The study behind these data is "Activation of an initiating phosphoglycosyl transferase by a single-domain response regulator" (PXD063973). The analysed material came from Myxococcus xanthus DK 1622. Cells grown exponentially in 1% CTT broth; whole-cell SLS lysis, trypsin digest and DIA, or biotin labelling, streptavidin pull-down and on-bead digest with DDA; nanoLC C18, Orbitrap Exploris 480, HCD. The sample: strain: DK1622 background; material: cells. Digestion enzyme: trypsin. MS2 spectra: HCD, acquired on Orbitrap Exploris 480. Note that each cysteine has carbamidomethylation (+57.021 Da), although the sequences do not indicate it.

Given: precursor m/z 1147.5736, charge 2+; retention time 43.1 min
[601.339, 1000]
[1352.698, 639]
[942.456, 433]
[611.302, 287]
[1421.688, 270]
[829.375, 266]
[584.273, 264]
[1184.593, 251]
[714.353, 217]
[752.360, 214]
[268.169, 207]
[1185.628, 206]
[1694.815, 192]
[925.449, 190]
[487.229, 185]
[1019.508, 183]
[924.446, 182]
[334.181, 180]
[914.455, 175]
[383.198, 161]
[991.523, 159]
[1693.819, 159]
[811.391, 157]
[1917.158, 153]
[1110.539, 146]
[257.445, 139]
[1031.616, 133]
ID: SMIGPDIDIPAPDVGTNPGIMAL (0.90)
PTMs: none; Formula: C100H164N24O33S2; Matched intensity: 61%; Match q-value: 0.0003; Source protein: Glu/Leu/Phe/Val dehydrogenase family protein (MXAN_4327, Q1D4C2); Protein's organism: Myxococcus xanthus; Measured neutral mass: 2293.133 Da; Peptide ends: one end was not made by the enzyme; Order not shown by the fragments: S1-I7, P10-A11, P12-V14, G15-N17, P18-I20, M21-L23
Fragment assignments: y3 = 334.181; y6 = 601.339; y12 = 1184.593; y14 = 1352.698; b7 = 714.353; b8 = 829.375; b9 = 942.456; b11 = 1110.539; b14 = 1421.688; b17 = 1693.819; b9-H2O = 924.446; b9-H2O isotope = 925.449; b17 isotope = 1694.815